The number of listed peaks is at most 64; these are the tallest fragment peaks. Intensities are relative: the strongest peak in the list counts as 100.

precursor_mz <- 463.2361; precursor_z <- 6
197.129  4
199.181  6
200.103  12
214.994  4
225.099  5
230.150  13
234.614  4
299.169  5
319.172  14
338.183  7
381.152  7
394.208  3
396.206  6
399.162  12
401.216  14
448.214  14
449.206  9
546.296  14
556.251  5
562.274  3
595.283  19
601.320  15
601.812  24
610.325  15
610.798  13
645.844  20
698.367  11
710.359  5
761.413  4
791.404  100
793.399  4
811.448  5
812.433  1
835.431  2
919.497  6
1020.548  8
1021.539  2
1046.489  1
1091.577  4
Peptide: HSSSPLSPGGPTHLAKPTATSSSERER
How sure: highly likely
Formula: C115H188N38O42
Calculated monoisotopic mass: 2773.3743 Da
Precursor mass error: -0.5 ppm
Backbone bonds with an ion: 7 of 26
Measured neutral mass: 2773.373 Da
Residues the ladder does not order: H1-S2, P5-P8, G9-T12, H13-L14, A15-K16, T18-R27
Assignments:
mz,ion
562.274,y10++
610.798,y11++
710.359,y13++
835.431,y15++
225.099,b2
399.162,b4
793.399,b8
381.152,b4-H2O

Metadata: Sample organism: Mus musculus. Recorded for this sample: material: nuclear extract; extract: GFP-trap immunoprecipitate. Enzyme used for proteolysis: trypsin. The mass spectrometer used was Q Exactive HF-X, with HCD as the fragmentation method.